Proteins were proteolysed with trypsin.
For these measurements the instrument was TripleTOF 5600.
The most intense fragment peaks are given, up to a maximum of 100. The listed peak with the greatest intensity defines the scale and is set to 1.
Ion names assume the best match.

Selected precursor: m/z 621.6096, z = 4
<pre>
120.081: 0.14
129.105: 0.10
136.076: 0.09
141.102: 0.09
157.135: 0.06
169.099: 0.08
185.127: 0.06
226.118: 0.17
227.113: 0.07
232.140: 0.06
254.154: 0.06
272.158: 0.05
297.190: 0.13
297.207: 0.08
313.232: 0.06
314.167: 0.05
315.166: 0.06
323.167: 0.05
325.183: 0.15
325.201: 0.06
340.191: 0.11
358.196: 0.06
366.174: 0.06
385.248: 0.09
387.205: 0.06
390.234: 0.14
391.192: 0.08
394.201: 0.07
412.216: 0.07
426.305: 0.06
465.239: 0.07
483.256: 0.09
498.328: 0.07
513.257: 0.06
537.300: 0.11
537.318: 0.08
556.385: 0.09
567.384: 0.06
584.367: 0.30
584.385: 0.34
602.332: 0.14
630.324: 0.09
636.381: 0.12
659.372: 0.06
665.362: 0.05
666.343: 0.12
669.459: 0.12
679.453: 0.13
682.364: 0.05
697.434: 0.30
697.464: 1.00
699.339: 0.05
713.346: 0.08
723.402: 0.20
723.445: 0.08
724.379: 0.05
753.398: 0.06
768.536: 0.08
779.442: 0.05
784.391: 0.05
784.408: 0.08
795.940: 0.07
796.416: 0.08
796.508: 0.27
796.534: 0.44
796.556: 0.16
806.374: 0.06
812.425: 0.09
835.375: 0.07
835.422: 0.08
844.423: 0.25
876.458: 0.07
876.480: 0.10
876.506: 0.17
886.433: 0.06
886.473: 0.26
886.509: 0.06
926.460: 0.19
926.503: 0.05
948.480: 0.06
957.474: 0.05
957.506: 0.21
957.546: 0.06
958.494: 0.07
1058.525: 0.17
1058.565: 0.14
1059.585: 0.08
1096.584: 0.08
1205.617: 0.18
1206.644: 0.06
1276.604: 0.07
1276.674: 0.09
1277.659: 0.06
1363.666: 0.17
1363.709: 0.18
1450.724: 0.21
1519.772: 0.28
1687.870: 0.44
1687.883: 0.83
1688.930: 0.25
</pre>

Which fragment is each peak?
390.23 = y3+, 537.30 = y4+, 636.38 = y5+, 723.40 = y6+, 886.47 = y7+, 957.51 = y8+, 1058.57 = y9+, 1205.62 = y10+, 1276.67 = y11+, 1363.71 = y12+, 1519.77 = y14+, 1687.87 = y16+, 844.42 = y16++, 426.31 = b4+, 584.39 = b6+, 697.46 = b7+, 796.53 = b8+, 630.32 = y11-NH3++, 835.42 = y16-H2O++, 679.45 = b7-H2O+, 556.39 = a6+, 768.54 = a8+, 226.12 = PAG internal, 315.17 = AGVS internal, 385.25 = ALLS internal, 483.26 = PAGVSA internal, 120.08 = F immonium, 136.08 = Y immonium

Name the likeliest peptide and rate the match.
KALLSALVPAGVSAFTAYSVFKDK
Probability correct: 99%

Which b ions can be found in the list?
b4, b6, b7 and b8.